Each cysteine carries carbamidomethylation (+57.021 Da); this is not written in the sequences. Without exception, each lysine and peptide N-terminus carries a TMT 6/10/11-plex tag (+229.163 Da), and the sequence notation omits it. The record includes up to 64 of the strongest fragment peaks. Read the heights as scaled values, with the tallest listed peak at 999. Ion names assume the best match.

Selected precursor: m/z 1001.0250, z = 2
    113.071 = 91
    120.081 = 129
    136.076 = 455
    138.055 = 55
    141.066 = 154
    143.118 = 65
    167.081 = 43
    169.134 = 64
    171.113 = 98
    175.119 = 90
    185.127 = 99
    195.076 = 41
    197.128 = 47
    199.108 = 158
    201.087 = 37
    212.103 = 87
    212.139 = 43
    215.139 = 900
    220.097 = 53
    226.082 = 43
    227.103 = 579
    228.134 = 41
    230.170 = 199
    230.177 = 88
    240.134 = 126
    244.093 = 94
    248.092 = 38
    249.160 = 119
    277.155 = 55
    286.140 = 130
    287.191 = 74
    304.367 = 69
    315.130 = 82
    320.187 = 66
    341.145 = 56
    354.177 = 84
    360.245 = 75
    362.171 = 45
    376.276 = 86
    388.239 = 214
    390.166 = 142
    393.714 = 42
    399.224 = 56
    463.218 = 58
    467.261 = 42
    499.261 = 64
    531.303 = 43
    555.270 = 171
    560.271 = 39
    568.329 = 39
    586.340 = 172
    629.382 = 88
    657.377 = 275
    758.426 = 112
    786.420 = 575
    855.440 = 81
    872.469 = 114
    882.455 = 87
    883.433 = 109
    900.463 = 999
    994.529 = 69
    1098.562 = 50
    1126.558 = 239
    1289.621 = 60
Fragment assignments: 215.139: y2 +PV; 287.191: b1 +G; 388.239: b2 +T; 586.340: b4 +PT; 657.377: b5 +A; 786.420: b6 +E; 900.463: b7 +N; 1126.558: b9 +PE; 1289.621: b10 +Y; 197.128: y2-H2O; 568.329: b4-H2O; 882.455: b7-H2O; 883.433: b7-NH3; 360.245: a2; 629.382: a5; 758.426: a6; 872.469: a7; 1098.562: a9; 143.118: LG-CO internal; 171.113: LG internal; 199.108: TP internal; 201.087: AE internal; 212.103: NP internal; 226.082: EN-H2O internal; 227.103: PE internal; 244.093: EN internal; 249.160: YL-CO internal; 277.155: YL internal; 286.140: GLD internal; 315.130: AEN internal; 341.145: ENP internal; 390.166: PEY internal; 399.224: LGLD internal; 463.218: EYLG internal; 560.271: PEYLG internal; 136.076: Y immonium; 230.170: intact tag
Best candidate: GTPTAENPEYLGLDVPV (prob. 99%)
Modifications: only the fixed ones
Molecular formula: C87[13C]4H142N19[15N]O30
Calculated monoisotopic mass: 2000.0305 Da
Error: +2.5 ppm
Share of listed intensity explained: 77%
Cleavages seen: 9 of 16
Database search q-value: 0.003
Protein match: Receptor tyrosine-protein kinase erbB-2 (ERBB2, P04626)
Protein's organism: Homo sapiens
Measured neutral mass: 2000.035 Da
Order taken from the database: P3-T4, P8-E9, L11-V15, P16-V17

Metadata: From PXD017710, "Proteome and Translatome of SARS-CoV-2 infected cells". Source organism: Homo sapiens. Experimental condition: run type: fraction series; material: cells; fraction: 2. Digestion of the proteins employed trypsin. The instrument in this experiment was Q Exactive HF; ions were fragmented by HCD.